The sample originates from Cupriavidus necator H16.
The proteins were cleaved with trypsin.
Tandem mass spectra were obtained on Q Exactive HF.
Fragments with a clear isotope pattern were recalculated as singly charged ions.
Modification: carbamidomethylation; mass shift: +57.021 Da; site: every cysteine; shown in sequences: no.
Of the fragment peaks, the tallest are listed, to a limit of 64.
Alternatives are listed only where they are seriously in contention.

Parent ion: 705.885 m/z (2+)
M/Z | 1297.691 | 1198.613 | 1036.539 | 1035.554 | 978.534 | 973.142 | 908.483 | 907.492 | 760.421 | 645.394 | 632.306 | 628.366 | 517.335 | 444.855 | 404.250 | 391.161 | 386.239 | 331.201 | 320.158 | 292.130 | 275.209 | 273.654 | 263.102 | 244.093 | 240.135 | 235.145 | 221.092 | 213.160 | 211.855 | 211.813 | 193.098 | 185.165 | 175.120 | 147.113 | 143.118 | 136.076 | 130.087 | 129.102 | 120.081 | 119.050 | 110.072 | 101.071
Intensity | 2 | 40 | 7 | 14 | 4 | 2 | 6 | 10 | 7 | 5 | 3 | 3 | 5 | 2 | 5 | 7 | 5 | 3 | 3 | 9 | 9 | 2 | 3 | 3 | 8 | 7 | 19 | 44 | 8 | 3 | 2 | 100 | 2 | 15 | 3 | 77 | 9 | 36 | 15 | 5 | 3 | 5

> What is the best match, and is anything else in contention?
  IVYGAFDQIEKK, 99%

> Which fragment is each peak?
mz,ion
185.165,a_2
136.076,Imm-Y
213.160,b_2
1198.613,y_10
129.102,y_1-H2O
221.092,internal-YG
120.081,Imm-F
147.113,y_1
1035.554,y_9
907.492,y_7
275.209,y_2
130.087,y_1-NH3
292.130,internal-YGA
760.421,y_6
391.161,internal-FDQ
645.394,y_5
404.250,y_3
517.335,y_4
101.071,Imm-Q
386.239,y_3-H2O
978.534,y_8
628.366,y_5-NH3
263.102,internal-FD
244.093,internal-DQ
193.098,internal-YG-CO
1297.691,y_11

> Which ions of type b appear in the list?
b2.

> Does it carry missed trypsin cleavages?
n = 1; after K11.

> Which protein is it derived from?
Small ribosomal subunit protein uS7 (rpsG, Q0K610), residues 42 to 53.